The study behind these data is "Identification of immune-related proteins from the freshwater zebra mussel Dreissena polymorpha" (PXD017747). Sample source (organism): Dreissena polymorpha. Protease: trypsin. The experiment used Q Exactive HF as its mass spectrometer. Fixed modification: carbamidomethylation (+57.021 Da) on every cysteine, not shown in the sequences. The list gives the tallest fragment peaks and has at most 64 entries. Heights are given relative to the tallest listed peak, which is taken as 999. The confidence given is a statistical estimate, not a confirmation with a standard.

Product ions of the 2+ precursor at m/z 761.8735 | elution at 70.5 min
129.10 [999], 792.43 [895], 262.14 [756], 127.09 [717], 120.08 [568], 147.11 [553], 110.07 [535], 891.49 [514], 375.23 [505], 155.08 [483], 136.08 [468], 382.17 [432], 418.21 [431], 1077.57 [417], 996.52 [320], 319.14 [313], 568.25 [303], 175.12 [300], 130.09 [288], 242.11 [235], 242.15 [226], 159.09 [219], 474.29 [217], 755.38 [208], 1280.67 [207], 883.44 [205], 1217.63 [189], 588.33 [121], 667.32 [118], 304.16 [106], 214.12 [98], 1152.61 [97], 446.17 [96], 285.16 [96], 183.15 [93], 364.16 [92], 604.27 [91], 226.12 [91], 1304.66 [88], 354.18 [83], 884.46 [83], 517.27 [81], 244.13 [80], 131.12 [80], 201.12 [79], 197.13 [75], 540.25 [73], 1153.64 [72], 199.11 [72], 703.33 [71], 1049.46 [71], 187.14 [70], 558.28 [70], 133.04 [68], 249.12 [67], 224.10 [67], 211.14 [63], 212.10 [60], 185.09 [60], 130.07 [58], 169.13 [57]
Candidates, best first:
1. GPSGM(ox)WVGFNVIDK: 0.99
Mods: oxidation on M5 | Molecular formula: C69H103N17O20S | Precursor mass error: +2.5 ppm | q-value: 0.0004 | Observed mass: 1521.732 Da | Stretches of unproven order: G1-P2, G4-M5, G8-F9
Annotation:
120.08,imm. F
127.09,a2
129.10,y1-H2O
130.09,y1-NH3
147.11,y1
155.08,b2
159.09,imm. W
185.09,internal-PS
214.12,a3
224.10,b3-H2O
242.11,b3
244.13,y2-H2O
262.14,y2
319.14,internal-GFN
375.23,y3
382.17,b5-CH4SO
418.21,internal-VGFN
446.17,b5
474.29,y4
568.25,b6-CH4SO
588.33,y5
667.32,b7-CH4SO
792.43,y7
891.49,y8
1049.46,b10
1077.57,y9
1217.63,y11-CH4SO
1304.66,y12-CH4SO